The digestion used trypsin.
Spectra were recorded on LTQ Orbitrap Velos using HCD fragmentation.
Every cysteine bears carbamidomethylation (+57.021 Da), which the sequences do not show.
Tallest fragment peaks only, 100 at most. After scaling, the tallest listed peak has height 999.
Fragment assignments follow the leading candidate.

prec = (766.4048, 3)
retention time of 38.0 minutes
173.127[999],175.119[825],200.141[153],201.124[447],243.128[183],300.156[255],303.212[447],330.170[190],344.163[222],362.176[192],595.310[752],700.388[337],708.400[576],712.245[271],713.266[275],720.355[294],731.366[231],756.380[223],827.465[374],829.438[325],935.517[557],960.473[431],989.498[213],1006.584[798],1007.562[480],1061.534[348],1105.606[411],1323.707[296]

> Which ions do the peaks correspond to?
175.119 -> y1 +R; 303.212 -> y2 +K; 595.310 -> y4 +YE; 708.400 -> y5 +L; 935.517 -> y7 +NL; 1006.584 -> y8 +A; 1323.707 -> y11 +SMV; 827.465 -> b7; 1061.534 -> b9 +M[Oxidation]S; 989.498 -> b17-NH3^2; 344.163 -> int TLM[Oxidation]-H2O; 362.176 -> int TLM[Oxidation]

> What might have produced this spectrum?
  [Gln->pyro-Glu]-QIKPYTLM[Oxidation]SMVANLLYEKR (95%)

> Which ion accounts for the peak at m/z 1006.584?
Peak at m/z 1006.584, assigned y8: the last 8 residues (ANLLYEKR), charge 1+.

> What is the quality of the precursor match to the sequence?
The calculated m/z equals 766.4059; accordingly, the error equals -1.5 ppm.

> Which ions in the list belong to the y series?
y1, y2, y4, y5, y7, y8 and y11.

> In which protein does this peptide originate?
Proteasome subunit beta type-3 (Psmb3, Q9R1P1), residues 81 to 99.